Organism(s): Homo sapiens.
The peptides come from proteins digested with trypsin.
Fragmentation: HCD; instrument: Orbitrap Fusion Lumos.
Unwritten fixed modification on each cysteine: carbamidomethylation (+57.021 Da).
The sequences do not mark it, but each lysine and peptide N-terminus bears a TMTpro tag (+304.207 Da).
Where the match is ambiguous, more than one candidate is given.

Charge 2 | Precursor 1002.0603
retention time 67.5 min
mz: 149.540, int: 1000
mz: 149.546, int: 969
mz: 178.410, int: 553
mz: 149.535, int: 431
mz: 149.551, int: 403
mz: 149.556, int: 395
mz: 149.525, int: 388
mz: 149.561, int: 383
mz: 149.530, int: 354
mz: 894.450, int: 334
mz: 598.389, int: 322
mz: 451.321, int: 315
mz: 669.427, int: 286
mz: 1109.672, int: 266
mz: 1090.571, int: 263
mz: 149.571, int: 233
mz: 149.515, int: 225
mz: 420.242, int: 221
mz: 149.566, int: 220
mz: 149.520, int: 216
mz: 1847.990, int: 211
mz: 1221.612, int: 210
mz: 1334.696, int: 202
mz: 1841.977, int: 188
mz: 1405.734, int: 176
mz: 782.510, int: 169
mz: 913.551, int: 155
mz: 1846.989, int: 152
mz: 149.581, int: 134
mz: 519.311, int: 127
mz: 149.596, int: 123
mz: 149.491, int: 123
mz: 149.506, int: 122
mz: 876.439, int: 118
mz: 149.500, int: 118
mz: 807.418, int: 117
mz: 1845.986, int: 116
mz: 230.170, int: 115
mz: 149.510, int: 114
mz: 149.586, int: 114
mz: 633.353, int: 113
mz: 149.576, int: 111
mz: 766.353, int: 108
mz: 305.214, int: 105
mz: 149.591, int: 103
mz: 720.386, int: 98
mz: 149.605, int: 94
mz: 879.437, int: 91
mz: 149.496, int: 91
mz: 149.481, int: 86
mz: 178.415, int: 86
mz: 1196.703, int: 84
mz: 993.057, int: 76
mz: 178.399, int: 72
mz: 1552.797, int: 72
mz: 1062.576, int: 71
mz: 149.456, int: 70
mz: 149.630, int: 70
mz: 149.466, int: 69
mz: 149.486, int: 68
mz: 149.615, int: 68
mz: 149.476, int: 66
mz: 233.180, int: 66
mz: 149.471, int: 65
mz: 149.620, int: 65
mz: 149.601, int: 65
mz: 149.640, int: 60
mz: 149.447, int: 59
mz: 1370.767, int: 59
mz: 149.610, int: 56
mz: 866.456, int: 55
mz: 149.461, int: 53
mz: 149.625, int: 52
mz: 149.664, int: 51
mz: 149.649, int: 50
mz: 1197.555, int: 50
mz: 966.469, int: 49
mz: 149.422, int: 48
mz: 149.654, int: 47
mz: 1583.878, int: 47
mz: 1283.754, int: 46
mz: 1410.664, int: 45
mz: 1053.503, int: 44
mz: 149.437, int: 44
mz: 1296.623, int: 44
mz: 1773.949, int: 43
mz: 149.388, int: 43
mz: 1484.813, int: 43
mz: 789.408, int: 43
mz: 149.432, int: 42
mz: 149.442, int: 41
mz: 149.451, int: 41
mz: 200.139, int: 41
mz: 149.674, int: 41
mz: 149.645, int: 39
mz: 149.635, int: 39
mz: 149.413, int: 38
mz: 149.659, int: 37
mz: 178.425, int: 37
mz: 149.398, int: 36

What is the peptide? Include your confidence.
DVNSSSPVMLAFK, 0.99

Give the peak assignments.
b6 894.450; y2 598.389; y1 451.321; y3 669.427; y7 1109.672; b8 1090.571; b1 420.242; b9 1221.612; b10 1334.696; b11 1405.734; y4 782.510; y5 913.551; b2 519.311; b6-18 876.439; b5 807.418; b3 633.353; intact tag 305.214; b4 720.386; y8 1196.703; precursor-18^2 993.057; b12 1552.797; a8 1062.576; y10 1370.767; a6 866.456; y12 1583.878; y11 1484.813; b5-18 789.408

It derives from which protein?
Translin-associated protein X (TSNAX, Q99598), residues 28 to 40.

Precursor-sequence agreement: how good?
From the calculated m/z, 1002.0600, an error of +0.3 ppm follows.